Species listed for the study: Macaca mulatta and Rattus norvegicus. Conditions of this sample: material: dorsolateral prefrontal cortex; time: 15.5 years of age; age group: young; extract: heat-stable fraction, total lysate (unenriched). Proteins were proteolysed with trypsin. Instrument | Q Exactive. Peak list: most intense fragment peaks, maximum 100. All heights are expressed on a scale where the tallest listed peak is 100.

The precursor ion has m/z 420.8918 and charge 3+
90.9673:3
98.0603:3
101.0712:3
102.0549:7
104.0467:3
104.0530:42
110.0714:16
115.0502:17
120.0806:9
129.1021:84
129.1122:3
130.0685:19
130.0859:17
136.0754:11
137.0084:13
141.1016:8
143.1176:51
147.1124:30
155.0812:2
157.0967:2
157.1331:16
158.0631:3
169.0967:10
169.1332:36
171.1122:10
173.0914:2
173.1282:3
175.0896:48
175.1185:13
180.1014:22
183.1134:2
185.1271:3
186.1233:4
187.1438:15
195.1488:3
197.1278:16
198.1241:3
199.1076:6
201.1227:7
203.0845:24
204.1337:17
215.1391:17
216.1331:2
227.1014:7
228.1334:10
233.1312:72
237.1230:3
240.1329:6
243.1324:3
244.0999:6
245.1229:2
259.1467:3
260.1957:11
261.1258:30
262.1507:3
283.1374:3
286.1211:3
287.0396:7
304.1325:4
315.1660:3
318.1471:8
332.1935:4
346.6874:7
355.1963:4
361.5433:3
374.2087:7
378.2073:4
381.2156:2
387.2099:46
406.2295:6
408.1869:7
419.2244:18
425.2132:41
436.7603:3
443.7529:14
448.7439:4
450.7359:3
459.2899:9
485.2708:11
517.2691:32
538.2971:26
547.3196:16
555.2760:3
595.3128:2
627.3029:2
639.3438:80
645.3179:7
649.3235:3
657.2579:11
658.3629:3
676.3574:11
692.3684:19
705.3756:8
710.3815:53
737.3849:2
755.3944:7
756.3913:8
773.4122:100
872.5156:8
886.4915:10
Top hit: GGIM(ox)LPEKSQGK, high
Calculated mass: 1259.6544 Da
Matched intensity: 38%
Bond coverage: 10 of 11
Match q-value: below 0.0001
Order not fixed by the main ion series: none
Identified fragments: 101.07 (imm. Q); 102.05 (imm. E); 104.05 (imm. M); 115.05 (b2); 129.10 (y1-H2O); 130.09 (y1-NH3); 147.11 (y1); 186.12 (y2-H2O); 204.13 (y2); 228.13 (b3); 315.17 (y3-NH3); 318.15 (internal GIM(ox)); 332.19 (y3); 355.20 (internal PEK); 374.21 (internal IM(ox)L); 378.21 (y7-H2O++); 387.21 (y7++); 419.22 (y4); 443.75 (y8++); 485.27 (y9-CH4SO++); 517.27 (y9++); 547.32 (y5); 676.36 (y6); 755.39 (y7-H2O); 756.39 (y7-NH3); 773.41 (y7); 886.49 (y8)
Likely also present: MATLYSR [z=2] - 175.12 (y1); 203.08 (b2); 262.15 (y2); 304.13 (b3); 425.21 (y3); 538.30 (y4); 639.34 (y5); 710.38 (y6)